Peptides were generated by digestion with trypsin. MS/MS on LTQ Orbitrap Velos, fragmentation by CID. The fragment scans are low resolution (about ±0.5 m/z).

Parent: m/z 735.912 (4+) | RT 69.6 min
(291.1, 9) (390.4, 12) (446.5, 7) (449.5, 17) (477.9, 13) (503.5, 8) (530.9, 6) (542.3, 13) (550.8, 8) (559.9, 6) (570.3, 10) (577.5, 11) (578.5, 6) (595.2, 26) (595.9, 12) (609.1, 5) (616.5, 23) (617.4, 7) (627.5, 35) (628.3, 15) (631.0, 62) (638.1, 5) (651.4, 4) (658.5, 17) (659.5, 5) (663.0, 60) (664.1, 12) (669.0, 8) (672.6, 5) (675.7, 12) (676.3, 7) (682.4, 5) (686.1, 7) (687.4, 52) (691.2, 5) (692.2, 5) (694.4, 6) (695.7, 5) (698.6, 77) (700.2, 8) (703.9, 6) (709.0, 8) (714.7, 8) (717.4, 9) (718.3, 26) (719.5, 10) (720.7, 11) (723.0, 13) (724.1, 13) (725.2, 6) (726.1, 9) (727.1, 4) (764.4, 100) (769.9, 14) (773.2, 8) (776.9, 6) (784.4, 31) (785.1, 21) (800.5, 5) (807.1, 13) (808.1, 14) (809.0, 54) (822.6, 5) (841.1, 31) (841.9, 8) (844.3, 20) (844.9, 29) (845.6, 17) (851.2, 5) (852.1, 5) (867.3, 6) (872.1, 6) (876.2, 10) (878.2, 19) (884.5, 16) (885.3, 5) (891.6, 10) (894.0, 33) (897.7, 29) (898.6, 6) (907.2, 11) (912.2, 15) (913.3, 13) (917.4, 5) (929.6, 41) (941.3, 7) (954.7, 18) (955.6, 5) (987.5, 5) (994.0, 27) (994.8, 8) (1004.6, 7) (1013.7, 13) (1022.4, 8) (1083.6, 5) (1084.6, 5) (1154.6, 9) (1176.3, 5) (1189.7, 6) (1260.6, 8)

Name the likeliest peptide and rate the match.
GGAGGTTTTVTTLAALTAAAVAEGPAIIIVSGK
Confidence: 0.99

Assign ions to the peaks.
291.1: y3+ | 390.4: y4+ | 503.5: y5+ | 616.5: y6+ | 897.7: y9+ | 449.5: y9++ | 954.7: y10+ | 477.9: y10++ | 1083.6: y11+ | 1154.6: y12+ | 627.5: y13++ | 663.0: y14++ | 698.6: y15++ | 784.4: y17++ | 841.1: y18++ | 912.2: y20++ | 1189.7: b14+ | 1260.6: b15+ | 631.0: b15++ | 687.4: b16++ | 809.0: b19++ | 844.9: b20++ | 894.0: b21++ | 929.6: b22++ | 994.0: b23++ | 764.4: b18-H2O++ | 1013.7: b24-H2O++ | 617.4: y6+ iso1 | 898.6: y9+ iso1 | 955.6: y10+ iso1

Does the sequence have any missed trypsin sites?
None were missed.

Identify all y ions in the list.
y3, y4, y5, y6, y9, y10, y11, y12, y13, y14, y15, y17, y18 and y20.

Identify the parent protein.
pectate lyase (BN1708_010179, A0A0G4KP39), residues 79 to 111; it is shared, with other genes numbering 4.

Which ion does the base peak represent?
At m/z 764.4: b18-H2O++, corresponding to the first 18 residues (GGAGGTTTTVTTLAALTA), charge 2+ after loss of water.